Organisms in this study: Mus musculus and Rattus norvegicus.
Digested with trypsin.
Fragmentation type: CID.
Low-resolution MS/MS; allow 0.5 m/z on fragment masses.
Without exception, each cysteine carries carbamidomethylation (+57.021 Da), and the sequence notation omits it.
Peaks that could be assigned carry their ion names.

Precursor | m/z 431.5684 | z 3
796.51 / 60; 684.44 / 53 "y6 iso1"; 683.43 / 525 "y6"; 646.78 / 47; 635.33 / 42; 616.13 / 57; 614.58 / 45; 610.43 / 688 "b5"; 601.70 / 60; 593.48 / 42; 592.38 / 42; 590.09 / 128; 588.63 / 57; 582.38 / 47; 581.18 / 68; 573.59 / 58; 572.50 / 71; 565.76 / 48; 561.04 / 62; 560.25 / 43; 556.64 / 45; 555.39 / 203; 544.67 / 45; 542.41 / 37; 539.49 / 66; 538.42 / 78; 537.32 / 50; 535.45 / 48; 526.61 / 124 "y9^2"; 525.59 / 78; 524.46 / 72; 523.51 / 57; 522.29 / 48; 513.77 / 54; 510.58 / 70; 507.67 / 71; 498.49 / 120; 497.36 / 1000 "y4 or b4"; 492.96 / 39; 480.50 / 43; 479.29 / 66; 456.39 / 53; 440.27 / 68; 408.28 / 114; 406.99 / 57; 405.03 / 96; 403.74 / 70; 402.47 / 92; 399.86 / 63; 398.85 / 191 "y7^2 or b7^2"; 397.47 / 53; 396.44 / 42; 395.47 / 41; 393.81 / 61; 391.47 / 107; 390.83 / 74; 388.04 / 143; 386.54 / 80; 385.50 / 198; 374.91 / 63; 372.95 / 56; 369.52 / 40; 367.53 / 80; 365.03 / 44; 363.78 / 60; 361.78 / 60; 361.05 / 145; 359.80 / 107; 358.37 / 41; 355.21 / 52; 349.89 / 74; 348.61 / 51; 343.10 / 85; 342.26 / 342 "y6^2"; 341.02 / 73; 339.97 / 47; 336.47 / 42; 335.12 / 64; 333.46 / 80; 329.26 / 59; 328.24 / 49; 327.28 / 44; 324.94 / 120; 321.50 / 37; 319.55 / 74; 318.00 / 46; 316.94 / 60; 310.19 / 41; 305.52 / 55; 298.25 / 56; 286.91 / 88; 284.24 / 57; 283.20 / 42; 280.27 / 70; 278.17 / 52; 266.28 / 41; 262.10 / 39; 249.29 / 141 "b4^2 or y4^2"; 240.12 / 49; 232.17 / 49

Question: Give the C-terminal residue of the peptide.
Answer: The residue is asparagine (N).

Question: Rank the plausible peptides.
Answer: IQVRLGEHNIN (prob. 0.85) / something unlisted (prob. 0.15)

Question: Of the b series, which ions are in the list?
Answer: b5.

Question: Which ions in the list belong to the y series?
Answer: y6 and y9.